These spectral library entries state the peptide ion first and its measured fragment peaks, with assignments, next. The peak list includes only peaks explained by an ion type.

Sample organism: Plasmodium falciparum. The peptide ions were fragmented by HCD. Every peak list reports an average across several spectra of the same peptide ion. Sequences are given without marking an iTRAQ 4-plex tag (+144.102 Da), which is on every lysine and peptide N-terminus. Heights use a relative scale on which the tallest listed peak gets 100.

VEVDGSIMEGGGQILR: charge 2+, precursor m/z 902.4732
[145.11,15] [whole tag]
[175.12,6] [y1]
[216.18,3] [a1]
[244.18,8] [b1]
[288.20,3] [y2]
[345.23,5] [a2]
[373.22,25] [b2]
[444.29,12] [a3]
[472.29,31] [b3]
[529.34,4] [y4]
[586.37,4] [y5]
[587.32,100] [b4]
[643.39,7] [y6]
[644.34,15] [b5]
[683.38,4] [y7-17]
[700.41,48] [y7]
[703.37,4] [a6]
[713.36,28] [b6-18]
[731.37,17] [b6]
[826.44,18] [b7-18]
[829.45,17] [y8]
[844.46,4] [b7]
[893.47,14] [precursor-18^2+]
[960.49,26] [y9]
[1073.58,8] [y10]
[1217.63,7] [y12]
Assignment confidence: firm, 99%

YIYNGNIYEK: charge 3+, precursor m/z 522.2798
[136.08,68] [immonium Y]
[145.11,12] [whole tag]
[172.07,7] [int. NG]
[200.14,6] [int. NI-28]
[228.13,7] [int. NI]
[278.11,5] [int. YN]
[280.18,4] [a1]
[291.22,70] [y1]
[292.16,5] [y3^2+]
[308.17,26] [b1]
[393.26,6] [a2]
[402.25,38] [y2-18]
[420.26,79] [y2]
[556.33,10] [a3]
[583.32,100] [y3]
[670.37,4] [a4]
[696.41,10] [y4]
[698.36,22] [b4]
[755.39,29] [b5]
[841.43,9] [a6]
[852.40,9] [b6-17]
[869.43,40] [b6]
[982.51,5] [b7]
Assignment confidence: firm, 99%

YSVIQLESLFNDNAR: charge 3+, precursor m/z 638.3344
[101.07,17] [immonium Q]
[136.08,28] [immonium Y]
[145.11,11] [whole tag]
[158.09,6] [y1-17]
[173.13,13] [int. SL-28]
[175.12,20] [y1]
[186.09,5] [int. NA]
[199.07,8] [int. ES-18]
[201.12,7] [int. SL]
[215.14,7] [int. LE-28]
[217.08,4] [int. ES]
[225.12,4] [int. LE-18]
[230.08,6] [int. ND]
[242.15,7] [int. IQ]
[243.13,9] [int. LE]
[246.16,6] [y2]
[262.12,4] [int. FN]
[308.17,10] [b1]
[343.17,7] [y3-17]
[360.20,36] [y3]
[377.20,4] [b2-18]
[395.21,19] [b2]
[466.28,18] [a3]
[475.23,13] [y4]
[476.26,19] [b3-18]
[494.27,100] [b3]
[572.24,8] [y5-17]
[579.36,8] [a4]
[589.27,40] [y5]
[607.36,71] [b4]
[707.42,6] [a5]
[719.31,7] [y6-17]
[735.42,67] [b5]
[736.34,73] [y6]
[848.50,12] [b6]
[849.42,16] [y7]
[919.44,4] [y8-17]
[936.46,40] [y8]
[977.55,4] [b7]
[1046.57,8] [b8-18]
[1065.50,13] [y9]
[1178.58,6] [y10]
Assignment confidence: firm, 99%

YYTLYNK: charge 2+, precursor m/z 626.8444
[136.08,12] [immonium Y]
[145.11,36] [whole tag]
[274.19,4] [y1-17]
[280.18,5] [a1]
[291.21,95] [y1]
[308.17,7] [b1]
[388.23,21] [y2-17]
[405.26,56] [y2]
[471.23,6] [b2]
[544.29,4] [a3]
[551.30,7] [y3-17]
[554.27,64] [b3-18]
[568.32,100] [y3]
[572.28,13] [b3]
[617.84,18] [precursor-18^2+]
[618.34,20] [precursor-18^2+ M+1]
[657.37,5] [a4]
[667.36,12] [b4-18]
[681.40,45] [y4]
[682.40,27] [y4 M+1]
[685.37,9] [b4]
[782.45,43] [y5]
[848.43,4] [b5]
[945.52,43] [y6]
Assignment confidence: firm, 99%